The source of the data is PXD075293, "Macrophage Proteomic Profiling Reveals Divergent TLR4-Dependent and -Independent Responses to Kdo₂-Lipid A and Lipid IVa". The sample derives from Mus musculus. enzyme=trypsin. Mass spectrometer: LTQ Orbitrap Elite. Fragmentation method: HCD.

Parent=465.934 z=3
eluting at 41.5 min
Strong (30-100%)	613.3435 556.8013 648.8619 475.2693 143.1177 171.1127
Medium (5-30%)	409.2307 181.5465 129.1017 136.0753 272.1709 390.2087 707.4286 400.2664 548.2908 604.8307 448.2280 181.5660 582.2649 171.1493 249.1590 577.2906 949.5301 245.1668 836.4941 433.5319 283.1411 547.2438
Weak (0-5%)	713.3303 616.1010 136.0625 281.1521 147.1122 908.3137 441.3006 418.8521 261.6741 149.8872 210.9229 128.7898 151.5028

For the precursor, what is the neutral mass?
Subtract 1.00728 from the m/z and multiply the result by 3: 1394.780 Da.

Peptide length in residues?
The peptide is 12 residues long.

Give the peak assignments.
272.1709: y2
400.2664: y3
707.4286: y6
949.5301: y8
475.2693: y8 2+
556.8013: y9 2+
613.3435: y10 2+
409.2307: y10 3+
648.8619: y11 2+
171.1127: b2
548.2908: y9-NH3 2+
604.8307: y10-NH3 2+
143.1177: a2
136.0753: immonium Y

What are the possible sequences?
VALYNQGHIKPR
Confidence in the match: confident